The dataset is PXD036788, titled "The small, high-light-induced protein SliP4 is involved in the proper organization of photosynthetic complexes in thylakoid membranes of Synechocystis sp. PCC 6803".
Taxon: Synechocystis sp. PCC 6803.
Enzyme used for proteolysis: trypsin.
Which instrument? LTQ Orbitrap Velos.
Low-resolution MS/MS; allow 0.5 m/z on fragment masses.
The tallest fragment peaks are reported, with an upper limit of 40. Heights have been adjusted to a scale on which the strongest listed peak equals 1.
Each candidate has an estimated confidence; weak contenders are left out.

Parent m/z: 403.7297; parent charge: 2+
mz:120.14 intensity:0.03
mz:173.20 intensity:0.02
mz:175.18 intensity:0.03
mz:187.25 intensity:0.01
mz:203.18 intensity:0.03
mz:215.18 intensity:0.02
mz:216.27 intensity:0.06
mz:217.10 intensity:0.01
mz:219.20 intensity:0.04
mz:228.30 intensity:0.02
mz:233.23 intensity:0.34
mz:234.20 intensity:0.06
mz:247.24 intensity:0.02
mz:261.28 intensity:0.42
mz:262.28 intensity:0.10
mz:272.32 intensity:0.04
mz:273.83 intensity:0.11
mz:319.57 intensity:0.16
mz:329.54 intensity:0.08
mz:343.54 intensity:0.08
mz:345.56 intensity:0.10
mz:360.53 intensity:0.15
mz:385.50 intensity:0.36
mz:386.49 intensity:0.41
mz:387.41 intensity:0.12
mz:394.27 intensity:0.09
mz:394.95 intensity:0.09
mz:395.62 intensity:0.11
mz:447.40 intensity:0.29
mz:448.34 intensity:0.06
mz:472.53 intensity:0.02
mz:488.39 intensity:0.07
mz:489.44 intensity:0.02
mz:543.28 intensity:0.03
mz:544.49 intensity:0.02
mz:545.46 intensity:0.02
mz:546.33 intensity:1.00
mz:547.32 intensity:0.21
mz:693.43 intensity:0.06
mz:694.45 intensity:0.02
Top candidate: LFVQGSR
Estimated confidence: 95%
Modifications: none | Chemical formula: C36H59N11O10 | Mass error: +0.3 ppm | Bonds covered: 6 of 6 | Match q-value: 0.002 | Protein: NAD(P)H-quinone oxidoreductase chain 5 (ndhF, Q55429) | Precursor neutral mass: 805.445 Da | Order taken from the database: none
Fragment annotation: 120.14 -> immonium F, 175.18 -> y1, 233.23 -> a2, 261.28 -> b2, 262.28 -> y2, 273.83 -> y5++, 360.53 -> b3, 394.95 -> precursor-H2O++, 395.62 -> precursor-NH3++, 447.40 -> y4, 448.34 -> y4 M+1, 488.39 -> b4, 489.44 -> b4 M+1, 545.46 -> b5, 546.33 -> y5, 547.32 -> y5 M+1, 693.43 -> y6, 694.45 -> y6 M+1